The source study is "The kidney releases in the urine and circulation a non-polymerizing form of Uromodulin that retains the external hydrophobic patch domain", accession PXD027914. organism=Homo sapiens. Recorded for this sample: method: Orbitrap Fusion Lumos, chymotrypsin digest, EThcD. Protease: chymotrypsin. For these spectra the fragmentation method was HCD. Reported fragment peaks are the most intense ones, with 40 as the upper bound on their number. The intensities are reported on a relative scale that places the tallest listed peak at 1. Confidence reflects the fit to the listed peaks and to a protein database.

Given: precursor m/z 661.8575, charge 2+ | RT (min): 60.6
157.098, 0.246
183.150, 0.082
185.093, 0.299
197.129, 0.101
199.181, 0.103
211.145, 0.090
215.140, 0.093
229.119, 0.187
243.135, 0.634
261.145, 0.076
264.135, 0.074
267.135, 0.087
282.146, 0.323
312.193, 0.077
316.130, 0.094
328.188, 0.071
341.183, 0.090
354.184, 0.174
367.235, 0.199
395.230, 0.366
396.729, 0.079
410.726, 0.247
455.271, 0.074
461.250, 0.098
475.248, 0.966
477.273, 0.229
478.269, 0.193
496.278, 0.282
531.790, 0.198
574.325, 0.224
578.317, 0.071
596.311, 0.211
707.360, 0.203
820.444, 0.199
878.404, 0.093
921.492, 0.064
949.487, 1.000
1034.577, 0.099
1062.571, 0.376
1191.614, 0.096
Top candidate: RHGVQELEIEL (confident)
Calculated mass: 1321.6990 Da
Backbone bonds with an ion: 6 of 10
Source protein: Keratin, type I cytoskeletal 9 (KRT9, P35527)
Position in protein: 374-384
Organism: Homo sapiens
Observed mass: 1321.700 Da
Order not shown by the fragments: R1-Q5
Peaks accounted for:
internal GV: 157.098
y2-H2O+: 243.135
y2+: 261.145
b6++: 354.184
b7++: 410.726
b8++: 475.248
b9++: 531.790
b5+: 578.317
b10++: 596.311
b6+: 707.360
b7+: 820.444
a8+: 921.492
b8+: 949.487
a9+: 1034.577
b9+: 1062.571
b10+: 1191.614